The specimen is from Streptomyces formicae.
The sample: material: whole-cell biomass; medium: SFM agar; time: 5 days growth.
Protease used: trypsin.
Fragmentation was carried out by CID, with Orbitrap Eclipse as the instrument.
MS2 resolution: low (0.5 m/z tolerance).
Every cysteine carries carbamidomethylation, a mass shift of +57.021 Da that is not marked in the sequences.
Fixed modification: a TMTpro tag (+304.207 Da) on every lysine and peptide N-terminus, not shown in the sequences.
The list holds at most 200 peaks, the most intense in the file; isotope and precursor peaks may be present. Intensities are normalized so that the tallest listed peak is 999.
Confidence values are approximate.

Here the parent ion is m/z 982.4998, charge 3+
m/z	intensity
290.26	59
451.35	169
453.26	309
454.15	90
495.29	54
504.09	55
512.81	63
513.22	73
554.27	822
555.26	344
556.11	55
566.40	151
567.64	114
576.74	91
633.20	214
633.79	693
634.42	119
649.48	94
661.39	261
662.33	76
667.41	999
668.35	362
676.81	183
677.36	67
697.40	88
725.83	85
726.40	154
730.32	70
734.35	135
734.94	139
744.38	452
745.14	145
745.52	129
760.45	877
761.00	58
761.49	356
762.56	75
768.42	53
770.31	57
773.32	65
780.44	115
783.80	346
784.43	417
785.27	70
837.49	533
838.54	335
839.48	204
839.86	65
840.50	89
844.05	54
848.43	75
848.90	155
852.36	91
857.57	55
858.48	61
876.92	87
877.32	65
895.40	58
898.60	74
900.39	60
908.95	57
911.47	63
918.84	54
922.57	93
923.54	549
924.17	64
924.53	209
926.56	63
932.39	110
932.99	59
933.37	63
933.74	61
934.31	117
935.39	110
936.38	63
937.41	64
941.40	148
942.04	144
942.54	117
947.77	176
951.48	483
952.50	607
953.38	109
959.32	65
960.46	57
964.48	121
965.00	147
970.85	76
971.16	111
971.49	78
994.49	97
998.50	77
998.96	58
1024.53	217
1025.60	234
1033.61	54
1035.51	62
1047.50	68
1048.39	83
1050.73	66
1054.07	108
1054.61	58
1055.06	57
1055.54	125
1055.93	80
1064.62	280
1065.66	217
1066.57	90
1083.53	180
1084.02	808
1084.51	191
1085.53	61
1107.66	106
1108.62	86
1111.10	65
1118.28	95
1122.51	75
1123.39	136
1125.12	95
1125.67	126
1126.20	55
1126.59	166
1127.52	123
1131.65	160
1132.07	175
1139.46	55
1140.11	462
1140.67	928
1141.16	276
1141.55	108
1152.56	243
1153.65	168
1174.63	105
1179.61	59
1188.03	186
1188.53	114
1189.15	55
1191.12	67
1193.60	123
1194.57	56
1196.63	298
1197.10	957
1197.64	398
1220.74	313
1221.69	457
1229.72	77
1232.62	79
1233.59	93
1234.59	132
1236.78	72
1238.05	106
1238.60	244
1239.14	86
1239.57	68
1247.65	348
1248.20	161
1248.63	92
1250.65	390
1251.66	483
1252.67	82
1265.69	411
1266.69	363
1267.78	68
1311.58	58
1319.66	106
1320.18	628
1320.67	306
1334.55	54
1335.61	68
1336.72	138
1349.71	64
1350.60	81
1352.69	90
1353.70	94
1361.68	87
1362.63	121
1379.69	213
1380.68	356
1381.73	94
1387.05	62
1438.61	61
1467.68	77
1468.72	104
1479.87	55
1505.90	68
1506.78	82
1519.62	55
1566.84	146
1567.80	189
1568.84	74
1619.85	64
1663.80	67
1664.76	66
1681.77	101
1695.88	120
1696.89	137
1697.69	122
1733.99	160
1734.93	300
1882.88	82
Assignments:
- y5, 667.41
- b21++, 1197.10
- b6, 760.45
- y4, 554.27
- b19++, 1084.02
- b7, 923.54
- y7, 837.49
- y8, 951.48
- b20++, 1140.11
- b10, 1265.69
- y11, 1250.65
- b10 isotope, 1266.69
- y5 isotope, 668.35
- b13++, 783.80
- y4 isotope, 555.26
- y7 isotope, 838.54
- y3, 453.26
- y9, 1064.62
- b5, 661.39
- b9, 1152.56
- b8, 1024.53
- y9 isotope, 1065.66
- y12, 1379.69
- b9 isotope, 1153.65
- b14++, 848.90
- b16++, 941.40
- b13, 1566.84
- b14 isotope, 1696.89
- b12++, 734.35
- y10, 1193.60
- y12-NH3, 1362.63
- b14, 1695.88
- y6, 780.44
- b23-H2O++, 1319.66
- b11 isotope, 1353.70
- y11-NH3, 1233.59
- y3 isotope, 454.15
- b11, 1352.69
- b15++, 876.92
- y11-H2O, 1232.62
- b12, 1467.68
- b5 isotope, 662.33
- y15-NH3, 1663.80
- y15-NH3 isotope, 1664.76
- y2, 290.26
- y10 isotope, 1194.57
Possible sequences:
* GGNGAVYTQISDVEGELNGLLTYDR (99%)
PTMs: only the fixed ones | Theoretical neutral mass: 2944.4739 Da | Mass error: +1.3 ppm | Backbone bonds with an ion: 19 of 24 | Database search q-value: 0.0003 | Protein: Beta-galactosidase (KY5_7374, A0A291QLF4) | Organism: Streptomyces formicae | Measured neutral mass: 2944.478 Da | Order not fixed by the main ion series: G1-A5, D24-R25